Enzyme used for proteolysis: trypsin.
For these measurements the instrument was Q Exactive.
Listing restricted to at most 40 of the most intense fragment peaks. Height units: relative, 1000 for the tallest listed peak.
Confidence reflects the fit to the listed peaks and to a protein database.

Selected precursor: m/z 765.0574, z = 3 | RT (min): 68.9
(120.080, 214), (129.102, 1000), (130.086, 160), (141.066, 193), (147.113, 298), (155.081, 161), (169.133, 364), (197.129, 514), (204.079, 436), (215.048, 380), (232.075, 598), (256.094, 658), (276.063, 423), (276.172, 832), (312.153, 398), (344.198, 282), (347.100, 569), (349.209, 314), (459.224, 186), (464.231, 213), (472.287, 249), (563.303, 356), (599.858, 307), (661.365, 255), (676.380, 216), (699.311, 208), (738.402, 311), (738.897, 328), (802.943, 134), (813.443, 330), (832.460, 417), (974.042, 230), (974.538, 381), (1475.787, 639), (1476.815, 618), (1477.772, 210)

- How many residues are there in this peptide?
  21 amino acid residues.

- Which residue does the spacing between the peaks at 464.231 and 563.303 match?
  The gap comes to 99.072. The residue that fits is valine (V), residue mass 99.068.

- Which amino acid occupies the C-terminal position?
  Lysine [K].

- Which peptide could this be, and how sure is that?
  AC[+57.0215]DPVFKPGPPTNVHIVDTTK (confidence 99%)

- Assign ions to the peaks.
  147.113,y1
349.209,y3
464.231,y4
563.303,y5
676.380,y6
813.443,y7
661.365,y12²⁺
1475.787,y14
738.402,y14²⁺
974.042,y18²⁺
232.075,b2
347.100,b3
129.102,y1-H2O
130.086,y1-NH3
204.079,a2
312.153,int DPV
344.198,int PVF
459.224,int DPVF
120.080,F immonium
738.897,y14²⁺ 13C
974.538,y18²⁺ 13C

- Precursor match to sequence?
  The expected m/z is 765.0597, making the error -3.0 ppm.

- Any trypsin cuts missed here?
  No, none.

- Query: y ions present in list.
  y1, y3, y4, y5, y6, y7, y12, y14 and y18.